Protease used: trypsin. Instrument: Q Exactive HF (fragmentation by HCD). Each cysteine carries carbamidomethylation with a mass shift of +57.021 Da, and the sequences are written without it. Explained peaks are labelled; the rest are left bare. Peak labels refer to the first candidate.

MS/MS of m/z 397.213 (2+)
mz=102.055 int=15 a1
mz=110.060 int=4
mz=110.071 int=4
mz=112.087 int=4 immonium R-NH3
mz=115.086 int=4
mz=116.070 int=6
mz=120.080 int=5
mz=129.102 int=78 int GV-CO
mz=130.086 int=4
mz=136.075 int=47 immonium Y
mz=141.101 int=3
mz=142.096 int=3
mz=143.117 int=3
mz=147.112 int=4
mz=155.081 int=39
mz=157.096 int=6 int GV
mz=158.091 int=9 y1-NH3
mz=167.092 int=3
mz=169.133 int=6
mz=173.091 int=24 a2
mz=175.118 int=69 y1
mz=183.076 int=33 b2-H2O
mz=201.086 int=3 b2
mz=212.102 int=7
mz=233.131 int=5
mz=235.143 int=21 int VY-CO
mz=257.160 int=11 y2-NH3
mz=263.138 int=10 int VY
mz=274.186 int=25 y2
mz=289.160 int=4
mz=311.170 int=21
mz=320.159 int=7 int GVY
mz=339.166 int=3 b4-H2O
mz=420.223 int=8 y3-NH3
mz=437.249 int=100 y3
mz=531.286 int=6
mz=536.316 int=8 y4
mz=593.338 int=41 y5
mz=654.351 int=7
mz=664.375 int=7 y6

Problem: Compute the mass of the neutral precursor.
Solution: 792.411 Da, where the mass equals 2 times (m/z − 1.00728).

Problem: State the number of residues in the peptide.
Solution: Number of residues: 7.

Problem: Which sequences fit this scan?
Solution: EAGVYVR (prob. 0.99)

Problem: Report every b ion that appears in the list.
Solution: b2.

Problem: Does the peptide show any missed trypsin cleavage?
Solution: Count: 0.